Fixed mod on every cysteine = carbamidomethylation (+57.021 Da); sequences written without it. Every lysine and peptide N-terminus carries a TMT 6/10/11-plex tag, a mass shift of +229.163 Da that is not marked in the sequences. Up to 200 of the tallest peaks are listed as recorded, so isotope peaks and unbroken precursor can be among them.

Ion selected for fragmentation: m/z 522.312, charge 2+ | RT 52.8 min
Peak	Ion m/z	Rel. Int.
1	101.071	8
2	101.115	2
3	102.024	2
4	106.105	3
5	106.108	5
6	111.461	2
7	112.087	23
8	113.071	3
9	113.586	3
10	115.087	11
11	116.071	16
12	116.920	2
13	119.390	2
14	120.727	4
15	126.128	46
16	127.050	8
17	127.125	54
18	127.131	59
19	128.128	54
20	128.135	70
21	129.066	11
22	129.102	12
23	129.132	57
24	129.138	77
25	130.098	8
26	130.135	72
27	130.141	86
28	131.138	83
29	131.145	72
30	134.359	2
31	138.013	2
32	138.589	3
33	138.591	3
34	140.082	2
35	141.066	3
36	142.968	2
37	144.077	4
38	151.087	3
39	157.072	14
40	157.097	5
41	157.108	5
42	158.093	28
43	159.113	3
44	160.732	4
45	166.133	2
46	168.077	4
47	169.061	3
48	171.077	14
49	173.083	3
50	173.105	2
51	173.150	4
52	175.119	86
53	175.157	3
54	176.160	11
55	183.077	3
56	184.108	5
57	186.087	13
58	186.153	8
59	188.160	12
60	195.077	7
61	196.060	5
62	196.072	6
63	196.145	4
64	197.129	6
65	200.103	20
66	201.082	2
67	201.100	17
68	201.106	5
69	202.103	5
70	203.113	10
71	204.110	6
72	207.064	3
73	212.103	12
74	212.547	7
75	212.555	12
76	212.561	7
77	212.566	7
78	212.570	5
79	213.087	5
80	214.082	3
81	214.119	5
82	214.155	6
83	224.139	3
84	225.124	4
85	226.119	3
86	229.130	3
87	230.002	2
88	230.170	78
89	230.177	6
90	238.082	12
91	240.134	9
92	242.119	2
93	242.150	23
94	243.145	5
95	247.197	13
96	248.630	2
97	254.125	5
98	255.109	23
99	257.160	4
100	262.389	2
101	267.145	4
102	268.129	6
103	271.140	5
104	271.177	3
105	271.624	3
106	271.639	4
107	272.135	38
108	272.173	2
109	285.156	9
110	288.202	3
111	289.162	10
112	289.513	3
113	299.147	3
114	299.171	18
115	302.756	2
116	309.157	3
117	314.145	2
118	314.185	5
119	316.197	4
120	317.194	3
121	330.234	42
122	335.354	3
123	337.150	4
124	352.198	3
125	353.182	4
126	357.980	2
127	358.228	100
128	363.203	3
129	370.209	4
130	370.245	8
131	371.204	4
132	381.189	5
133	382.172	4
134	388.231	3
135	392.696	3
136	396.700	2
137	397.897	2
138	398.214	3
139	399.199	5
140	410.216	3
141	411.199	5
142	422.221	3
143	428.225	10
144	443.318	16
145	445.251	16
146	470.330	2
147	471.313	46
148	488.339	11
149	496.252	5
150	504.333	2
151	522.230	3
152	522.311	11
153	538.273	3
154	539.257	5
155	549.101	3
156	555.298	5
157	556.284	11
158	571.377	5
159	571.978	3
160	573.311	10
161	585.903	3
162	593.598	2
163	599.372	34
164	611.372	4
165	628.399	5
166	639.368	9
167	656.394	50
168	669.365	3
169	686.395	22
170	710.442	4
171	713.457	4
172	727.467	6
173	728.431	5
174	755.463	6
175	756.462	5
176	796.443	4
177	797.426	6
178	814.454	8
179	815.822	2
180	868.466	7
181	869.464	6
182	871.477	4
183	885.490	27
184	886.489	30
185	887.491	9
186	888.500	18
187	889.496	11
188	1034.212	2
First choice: QIQGVNR
Est. probability: 0.99
Monoisotopic mass: 1042.6086 Da
Taxon: Drosophila melanogaster
What each peak is: b1 358.228, reporter ion 130.141, y1 175.119, reporter ion 131.138, tag ion 230.170, reporter ion 129.138, reporter ion 131.145, reporter ion 130.135, reporter ion 128.135, reporter ion 127.131, reporter ion 129.132, reporter ion 128.128, reporter ion 127.125, b4 656.394, b2 471.313, reporter ion 126.128, a1 330.234, y2-NH3 272.135, b3 599.372, y1-NH3 158.093, internal IQ 242.150, imm(R-NH3) 112.087, y6 686.395, internal IQG 299.171, y4 445.251, a2 443.318, internal QG 186.087, internal GV-CO 129.102, y5-NH3 556.284, precursor^2 522.311, y4-NH3 428.225, y2 289.162, y5 573.311, b4-NH3 639.368, internal QGV 285.156, imm(Q) 101.071, a5 727.467, b5 755.463, internal IQ-CO 214.155, internal GV 157.097, internal VN 214.119, a3 571.377, y1-H2O 157.108, internal QGVN 399.199, b5 iso1 756.462, internal GVN 271.140, a4 628.399, y3-NH3 371.204, y3 388.231, y6-NH3 669.365

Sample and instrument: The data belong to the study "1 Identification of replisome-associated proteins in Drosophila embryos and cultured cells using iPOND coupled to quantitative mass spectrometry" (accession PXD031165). The material is from Drosophila melanogaster. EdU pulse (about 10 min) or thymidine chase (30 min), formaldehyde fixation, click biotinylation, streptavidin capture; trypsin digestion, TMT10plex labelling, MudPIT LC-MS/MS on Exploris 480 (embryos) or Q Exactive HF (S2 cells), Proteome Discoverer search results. Experimental condition: material: whole embryos; time: 3-5 h after egg laying (post-MZT); extract: iPOND streptavidin pull-down of EdU-labelled nascent chromatin; multiplexed conditions: EdU pulse and thymidine chase replicates. Protein cleavage by trypsin. The spectra were recorded with HCD fragmentation.